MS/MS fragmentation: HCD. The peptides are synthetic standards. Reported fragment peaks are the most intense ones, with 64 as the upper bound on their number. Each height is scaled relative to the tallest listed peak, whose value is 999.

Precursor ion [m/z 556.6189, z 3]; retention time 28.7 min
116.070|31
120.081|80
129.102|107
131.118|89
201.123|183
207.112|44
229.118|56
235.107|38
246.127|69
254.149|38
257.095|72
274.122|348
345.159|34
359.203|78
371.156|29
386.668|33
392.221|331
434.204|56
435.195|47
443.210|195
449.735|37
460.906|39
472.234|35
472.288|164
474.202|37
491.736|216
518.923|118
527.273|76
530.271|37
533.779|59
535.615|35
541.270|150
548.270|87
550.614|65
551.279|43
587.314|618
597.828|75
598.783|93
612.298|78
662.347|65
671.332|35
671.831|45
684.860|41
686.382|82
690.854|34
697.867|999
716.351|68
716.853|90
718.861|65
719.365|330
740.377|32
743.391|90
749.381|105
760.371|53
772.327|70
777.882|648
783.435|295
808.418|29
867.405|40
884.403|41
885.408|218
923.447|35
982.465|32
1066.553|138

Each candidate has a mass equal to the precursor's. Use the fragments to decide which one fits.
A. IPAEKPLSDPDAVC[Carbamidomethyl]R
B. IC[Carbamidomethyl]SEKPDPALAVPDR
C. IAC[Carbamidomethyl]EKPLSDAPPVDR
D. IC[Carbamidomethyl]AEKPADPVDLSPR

Option: D; peptide: IC[Carbamidomethyl]AEKPADPVDLSPR. In terms of matched b and y ions, the counts are 1 for A, 3 for B, 7 for C and 22 for D.

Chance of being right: 0.99
Annotated peaks:
internal LS 201.12
internal DL 229.12
a2 246.13
b2 274.12
b3 345.16
y3 359.20
y7(2+) 392.22
b8-H2O(2+) 434.20
b8(2+) 443.21
y8(2+) 449.74
y4 472.29
b4 474.20
b9(2+) 491.74
y14(3+) 518.92
y10(2+) 533.78
b10(2+) 541.27
precursor-H2O(3+) 550.61
y5 587.31
y11(2+) 597.83
b11(2+) 598.78
y12(2+) 662.35
y6 686.38
y13(2+) 697.87
y14(2+) 777.88
y7 783.44
b8-H2O 867.41
b8 885.41
b9 982.47
y10 1066.55